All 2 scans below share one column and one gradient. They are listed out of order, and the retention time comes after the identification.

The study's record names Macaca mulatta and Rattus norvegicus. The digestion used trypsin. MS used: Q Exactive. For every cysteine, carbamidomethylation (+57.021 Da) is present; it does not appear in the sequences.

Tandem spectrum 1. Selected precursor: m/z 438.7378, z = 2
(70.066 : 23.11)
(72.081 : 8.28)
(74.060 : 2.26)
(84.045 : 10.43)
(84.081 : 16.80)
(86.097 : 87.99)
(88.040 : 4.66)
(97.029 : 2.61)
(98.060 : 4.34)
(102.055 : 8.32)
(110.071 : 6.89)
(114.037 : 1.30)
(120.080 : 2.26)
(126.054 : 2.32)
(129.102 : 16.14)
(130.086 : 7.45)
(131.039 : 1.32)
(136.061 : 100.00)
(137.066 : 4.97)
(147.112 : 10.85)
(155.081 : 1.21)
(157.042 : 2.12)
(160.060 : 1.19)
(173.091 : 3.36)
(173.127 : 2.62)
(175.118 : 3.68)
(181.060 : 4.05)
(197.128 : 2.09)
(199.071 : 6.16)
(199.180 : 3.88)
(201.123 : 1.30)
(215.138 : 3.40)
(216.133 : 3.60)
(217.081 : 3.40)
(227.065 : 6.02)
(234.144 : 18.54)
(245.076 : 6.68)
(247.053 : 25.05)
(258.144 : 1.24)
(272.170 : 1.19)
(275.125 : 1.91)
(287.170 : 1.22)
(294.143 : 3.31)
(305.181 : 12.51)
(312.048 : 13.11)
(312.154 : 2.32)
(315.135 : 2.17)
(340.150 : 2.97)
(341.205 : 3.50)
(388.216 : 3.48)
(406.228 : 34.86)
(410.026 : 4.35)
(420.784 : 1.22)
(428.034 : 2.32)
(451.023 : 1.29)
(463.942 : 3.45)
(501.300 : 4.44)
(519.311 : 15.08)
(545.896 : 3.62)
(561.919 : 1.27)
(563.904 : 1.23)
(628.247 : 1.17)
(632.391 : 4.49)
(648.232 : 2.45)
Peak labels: 147.11 y1 | 234.14 y2 | 305.18 y3 | 406.23 y4 | 519.31 y5 | 632.39 y6 | 245.08 b2 | 129.10 y1-H2O | 130.09 y1-NH3 | 216.13 y2-H2O | 287.17 y3-H2O | 388.22 y4-H2O | 501.30 y5-H2O | 227.07 b2-H2O | 340.15 b3-H2O | 102.06 a1 | 217.08 a2 | 155.08 internal TA-H2O | 173.09 internal TA | 197.13 internal LT-H2O | 215.14 internal LT | 74.06 imm(T) | 84.05 imm(E-H2O) | 84.08 imm(K-NH3) | 86.10 imm(L/I) | 88.04 imm(D)
Peptide: EDLLTASK
Confidence: near certain
Other candidates: none in contention
Retention time: 57.8 min

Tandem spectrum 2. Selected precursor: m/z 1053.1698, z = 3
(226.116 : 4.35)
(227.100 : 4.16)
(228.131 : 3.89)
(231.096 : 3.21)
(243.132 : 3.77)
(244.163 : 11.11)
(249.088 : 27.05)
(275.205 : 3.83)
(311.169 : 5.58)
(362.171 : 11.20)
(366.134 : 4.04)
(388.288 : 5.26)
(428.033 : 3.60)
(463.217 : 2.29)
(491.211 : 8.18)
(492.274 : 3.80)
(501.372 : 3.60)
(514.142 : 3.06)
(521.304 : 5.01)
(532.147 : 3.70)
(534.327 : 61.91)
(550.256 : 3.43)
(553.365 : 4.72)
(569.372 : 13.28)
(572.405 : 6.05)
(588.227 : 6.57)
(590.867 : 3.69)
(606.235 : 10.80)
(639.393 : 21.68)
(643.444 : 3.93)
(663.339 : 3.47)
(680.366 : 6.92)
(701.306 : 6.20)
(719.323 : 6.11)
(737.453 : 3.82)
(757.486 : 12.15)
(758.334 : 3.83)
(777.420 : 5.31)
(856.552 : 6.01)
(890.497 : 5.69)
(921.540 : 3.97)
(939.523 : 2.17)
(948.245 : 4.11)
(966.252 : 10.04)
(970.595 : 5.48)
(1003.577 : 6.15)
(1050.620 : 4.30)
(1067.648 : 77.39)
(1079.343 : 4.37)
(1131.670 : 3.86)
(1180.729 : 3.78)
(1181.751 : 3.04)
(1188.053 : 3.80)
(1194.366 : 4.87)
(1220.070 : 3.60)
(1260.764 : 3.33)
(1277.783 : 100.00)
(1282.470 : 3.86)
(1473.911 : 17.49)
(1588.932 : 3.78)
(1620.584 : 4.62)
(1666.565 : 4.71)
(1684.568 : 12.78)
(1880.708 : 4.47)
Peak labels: 275.21 y2 | 388.29 y3 | 501.37 y4 | 572.41 y5 | 643.44 y6 | 757.49 y7 | 856.55 y8 | 970.60 y9 | 1067.65 y10 | 534.33 y10(2+) | 1180.73 y11 | 590.87 y11(2+) | 1277.78 y12 | 639.39 y12(2+) | 1473.91 y14 | 737.45 y14(2+) | 1588.93 y15 | 1220.07 y23(2+) | 249.09 b2 | 362.17 b3 | 491.21 b4 | 606.24 b5 | 719.32 b6 | 1282.47 b11 | 1684.57 b15 | 1050.62 y10-NH3 | 1260.76 y12-NH3 | 588.23 b5-H2O | 701.31 b6-H2O | 758.33 b7-H2O | 1666.57 b15-H2O | 463.22 a4 | 243.13 internal LE | 311.17 internal PNV | 521.30 internal PLPNV
Peptide: TM[Oxidation]LEDLGM[Oxidation]DDEGDDDPVPLPNVNAAILKK
Confidence: near certain
Other candidates: none in contention
Retention time: 136.4 min